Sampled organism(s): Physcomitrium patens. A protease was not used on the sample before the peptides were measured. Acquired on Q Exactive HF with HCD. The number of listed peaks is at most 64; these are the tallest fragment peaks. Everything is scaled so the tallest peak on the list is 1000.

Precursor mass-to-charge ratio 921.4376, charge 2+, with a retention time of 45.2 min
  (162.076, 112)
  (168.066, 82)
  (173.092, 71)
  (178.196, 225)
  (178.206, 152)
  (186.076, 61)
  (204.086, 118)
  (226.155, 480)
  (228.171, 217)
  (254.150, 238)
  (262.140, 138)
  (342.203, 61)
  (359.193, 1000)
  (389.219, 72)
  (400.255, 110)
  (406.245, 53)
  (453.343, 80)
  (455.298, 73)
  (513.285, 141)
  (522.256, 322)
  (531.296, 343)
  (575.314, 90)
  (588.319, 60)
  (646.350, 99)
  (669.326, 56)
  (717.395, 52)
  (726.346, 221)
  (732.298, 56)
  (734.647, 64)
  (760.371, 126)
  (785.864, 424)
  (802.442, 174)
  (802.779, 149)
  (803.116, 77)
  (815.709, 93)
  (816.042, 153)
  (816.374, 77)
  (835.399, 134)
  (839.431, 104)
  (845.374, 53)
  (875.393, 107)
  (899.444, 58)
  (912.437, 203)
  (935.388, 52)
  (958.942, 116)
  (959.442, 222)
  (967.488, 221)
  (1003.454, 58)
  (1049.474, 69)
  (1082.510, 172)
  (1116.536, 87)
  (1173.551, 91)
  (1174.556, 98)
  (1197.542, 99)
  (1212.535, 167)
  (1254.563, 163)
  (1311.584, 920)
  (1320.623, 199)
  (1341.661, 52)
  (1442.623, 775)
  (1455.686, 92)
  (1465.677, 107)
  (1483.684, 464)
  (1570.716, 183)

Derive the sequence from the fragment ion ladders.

The 2+ precursor at m/z 921.4376 corresponds to a neutral mass of 1840.861 Da.

The y-ion series, read from the C-terminus, with a start of 19.018 (water plus a proton):
y2 262.140: +243.122 = a mass that would fit D + K, or R + S
y3 359.193: +97.053 = P
y4 522.256: +163.063 = Y
y5 669.326: +147.070 = F
y6 726.346: +57.020 = G
y7 839.431: +113.085 = L/I
y(n) 967.488: +128.057 = a mass that would fit Q, or A + G
y(n) 1082.510: +115.022 = D
y(n) 1197.542: +115.032 = D
y(n) 1254.563: +57.021 = G
y(n) 1311.584: +57.021 = G
y(n) 1442.623: +131.039 = M
y(n) 1570.716: +128.093 = K
Going from the last y ion to the whole peptide (MH+): 271.15 = an unread stretch

b fragments, read from the N-terminus, starting with one proton (1.007):
b2 173.092: +172.085 = a mass that would fit A + T
b4 400.255: +227.163 = a mass that would fit K + V
b5 531.296: +131.041 = M
b6 588.319: +57.023 = G
b8 760.371: +172.052 = a mass that would fit D + G
b9 875.393: +115.022 = D
b(n) 1003.454: +128.061 = a mass that would fit Q, or A + G
b(n) 1116.536: +113.082 = L/I
b(n) 1173.551: +57.015 = G
b(n) 1320.623: +147.072 = F
b(n) 1483.684: +163.061 = Y
From the last b ion up to MH+ less water: 340.17 = an unread stretch

From b 173.092, y 1570.716 and the neutral mass: 99.07 = V

Result: (172.085 Da)VKMGGDD(128.061 Da)LGFYP(243.122 Da), incomplete where a mass is shown. I and L are not distinguished.

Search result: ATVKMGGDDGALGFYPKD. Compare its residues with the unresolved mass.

- AT: calculated 172.085, observed 172.085
- GA: calculated 128.059, observed 128.061
- KD: calculated 243.122, observed 243.122
Its calculated mass is 1840.867 Da, and the precursor gives 1840.861.

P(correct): 99%
Interpreted peaks: 173.092 -> b2, 226.155 -> internal PK, 228.171 -> internal VK, 254.150 -> b3-18, 262.140 -> y2, 359.193 -> y3, 389.219 -> internal YPK, 400.255 -> b4, 513.285 -> b5-18, 522.256 -> y4, 531.296 -> b5, 588.319 -> b6, 669.326 -> y5, 726.346 -> y6, 760.371 -> b8, 785.864 -> y15^2+, 835.399 -> y16^2+, 839.431 -> y7, 875.393 -> b9, 912.437 -> precursor-18^2+, 967.488 -> y9, 1003.454 -> b11, 1082.510 -> y10, 1116.536 -> b12, 1173.551 -> b13, 1174.556 -> b13 M+1, 1197.542 -> y11, 1254.563 -> y12, 1311.584 -> y13, 1320.623 -> b14, 1442.623 -> y14, 1455.686 -> a15, 1465.677 -> b15-18, 1483.684 -> b15, 1570.716 -> y15